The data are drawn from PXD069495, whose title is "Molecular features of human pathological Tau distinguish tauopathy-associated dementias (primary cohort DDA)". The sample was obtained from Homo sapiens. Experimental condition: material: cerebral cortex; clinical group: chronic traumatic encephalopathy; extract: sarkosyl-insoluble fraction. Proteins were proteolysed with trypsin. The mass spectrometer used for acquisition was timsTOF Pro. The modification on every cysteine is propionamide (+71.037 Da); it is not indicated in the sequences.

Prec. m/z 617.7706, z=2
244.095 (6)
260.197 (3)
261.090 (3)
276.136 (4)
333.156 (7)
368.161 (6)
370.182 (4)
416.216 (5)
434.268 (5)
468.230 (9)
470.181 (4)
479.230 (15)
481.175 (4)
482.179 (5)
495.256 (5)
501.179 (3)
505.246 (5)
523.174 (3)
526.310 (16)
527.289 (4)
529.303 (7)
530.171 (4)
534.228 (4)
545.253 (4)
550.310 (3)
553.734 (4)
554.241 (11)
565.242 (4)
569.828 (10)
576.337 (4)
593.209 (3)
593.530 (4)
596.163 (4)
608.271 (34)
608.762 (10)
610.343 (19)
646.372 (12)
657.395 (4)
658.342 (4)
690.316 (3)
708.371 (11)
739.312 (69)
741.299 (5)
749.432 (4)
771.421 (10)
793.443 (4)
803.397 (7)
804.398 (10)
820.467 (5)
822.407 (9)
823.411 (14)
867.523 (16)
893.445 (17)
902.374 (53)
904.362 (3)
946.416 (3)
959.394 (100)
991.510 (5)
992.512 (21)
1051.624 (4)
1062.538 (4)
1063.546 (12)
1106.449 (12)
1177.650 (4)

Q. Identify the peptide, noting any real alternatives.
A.
1) GAFGYMECSAK, probability 0.99

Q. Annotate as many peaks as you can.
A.
ion	m/z
internal-ME	261.090
b3	276.136
b4	333.156
internal-FGY	368.161
y4	479.230
internal-GYME	481.175
y9^2+	553.734
y5	608.271
precursor-H2O^2+	608.762
y6	739.312
y7	902.374
y8	959.394